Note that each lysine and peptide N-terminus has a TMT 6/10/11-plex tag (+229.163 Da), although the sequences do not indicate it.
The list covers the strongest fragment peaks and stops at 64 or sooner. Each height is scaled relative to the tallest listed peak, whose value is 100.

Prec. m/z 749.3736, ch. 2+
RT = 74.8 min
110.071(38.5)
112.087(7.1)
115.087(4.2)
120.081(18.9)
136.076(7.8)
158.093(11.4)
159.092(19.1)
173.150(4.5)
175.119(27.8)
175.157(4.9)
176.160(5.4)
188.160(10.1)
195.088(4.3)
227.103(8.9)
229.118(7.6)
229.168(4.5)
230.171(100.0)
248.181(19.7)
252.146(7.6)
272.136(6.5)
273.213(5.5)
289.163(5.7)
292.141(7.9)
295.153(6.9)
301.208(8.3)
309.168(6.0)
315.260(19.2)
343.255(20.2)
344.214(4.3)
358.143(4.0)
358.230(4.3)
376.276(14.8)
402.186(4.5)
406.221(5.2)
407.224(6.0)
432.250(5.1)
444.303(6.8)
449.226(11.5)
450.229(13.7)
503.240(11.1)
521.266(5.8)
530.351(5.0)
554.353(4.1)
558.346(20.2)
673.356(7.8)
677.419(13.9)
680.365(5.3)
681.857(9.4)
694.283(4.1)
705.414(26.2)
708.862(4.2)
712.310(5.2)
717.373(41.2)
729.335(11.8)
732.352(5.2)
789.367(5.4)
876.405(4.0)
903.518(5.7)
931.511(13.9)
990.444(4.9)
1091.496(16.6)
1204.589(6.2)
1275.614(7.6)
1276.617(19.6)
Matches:
* LTNFPEMM(ox)NR, 0.50
* LTNFPEM(ox)MNR, 0.45
Same sequence; the site is what is uncertain.
Protein match: COP9 signalosome complex subunit 2 (COPS2, P61201); Species: Homo sapiens; Precursor neutral mass: 1496.733 Da
Ion assignments (top candidate): whole tag 230.171 | precursor-64(2+) 717.373 | y1 175.119 | b4 705.414 | b3 558.346 | b1 343.255 | a1 315.260 | Imm-F 120.081 | y9-64 1091.496 | b6 931.511 | a4 677.419 | y6-64 729.335 | y1-17 158.093 | y4-64 503.240 | Imm-R-17 112.087 | b2 444.303 | y2-17 272.136 | a6 903.518 | y2 289.163 | a3 530.351 | y8-64 990.444 | y7-64 876.405 | internal PEM 358.143

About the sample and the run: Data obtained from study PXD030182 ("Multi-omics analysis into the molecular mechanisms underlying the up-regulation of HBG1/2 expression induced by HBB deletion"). The specimen is from Homo sapiens. Sample conditions: strain: HUDEP2; material: cells; mixed conditions: wild type and HBB knockout. Digestion was done with trypsin. Spectra were recorded on LTQ Orbitrap using HCD fragmentation.